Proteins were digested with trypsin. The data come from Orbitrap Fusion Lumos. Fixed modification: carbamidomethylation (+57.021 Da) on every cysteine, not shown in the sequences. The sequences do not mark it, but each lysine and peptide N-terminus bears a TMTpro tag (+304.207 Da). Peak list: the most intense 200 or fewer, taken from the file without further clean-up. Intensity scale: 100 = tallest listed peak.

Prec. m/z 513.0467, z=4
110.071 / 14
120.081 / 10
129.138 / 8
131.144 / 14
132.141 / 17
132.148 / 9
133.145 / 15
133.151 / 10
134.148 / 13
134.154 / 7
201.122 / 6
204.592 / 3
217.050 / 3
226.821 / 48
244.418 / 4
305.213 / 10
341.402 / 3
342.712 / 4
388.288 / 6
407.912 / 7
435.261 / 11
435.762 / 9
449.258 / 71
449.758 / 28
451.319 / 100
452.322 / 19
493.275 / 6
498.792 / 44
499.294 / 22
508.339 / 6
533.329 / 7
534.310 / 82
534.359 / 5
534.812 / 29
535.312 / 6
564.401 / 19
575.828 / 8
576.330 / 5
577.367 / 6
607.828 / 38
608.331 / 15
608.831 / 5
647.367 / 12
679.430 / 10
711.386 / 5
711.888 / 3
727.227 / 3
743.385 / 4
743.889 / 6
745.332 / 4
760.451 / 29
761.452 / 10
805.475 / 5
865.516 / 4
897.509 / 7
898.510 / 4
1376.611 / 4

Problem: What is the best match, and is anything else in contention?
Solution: LDNLHVAM[Oxidation]VGDLK (almost certain, 99%)

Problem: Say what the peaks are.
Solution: [(110.07, "immonium H"), (129.14, "reporter ion"), (131.14, "reporter ion"), (132.14, "reporter ion"), (132.15, "reporter ion"), (133.15, "reporter ion"), (133.15, "reporter ion"), (134.15, "reporter ion"), (134.15, "reporter ion"), (305.21, "cleaved tag"), (449.26, "b5(2+)"), (449.76, "b5(2+) iso1"), (451.32, "y1"), (452.32, "y1 iso1"), (498.79, "b6(2+)"), (499.29, "b6(2+) iso1"), (533.33, "b2"), (534.31, "b7(2+)"), (534.81, "b7(2+) iso1"), (535.31, "b7(2+) iso2"), (564.40, "y2"), (607.83, "b8(2+)"), (608.33, "b8(2+) iso1"), (608.83, "b8(2+) iso2"), (647.37, "b3"), (679.43, "y3"), (743.39, "b11(2+)"), (743.89, "b11(2+) iso1"), (760.45, "b4"), (761.45, "b4 iso1"), (897.51, "b5"), (898.51, "b5 iso1")]

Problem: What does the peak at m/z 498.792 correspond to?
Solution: m/z 498.792 is due to b6(2+), that is, the first 6 residues (LDNLHV), charge 2+.

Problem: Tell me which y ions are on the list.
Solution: y1, y2 and y3.

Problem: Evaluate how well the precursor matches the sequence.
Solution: The error is -0.4 ppm, given a calculated m/z of 513.0469.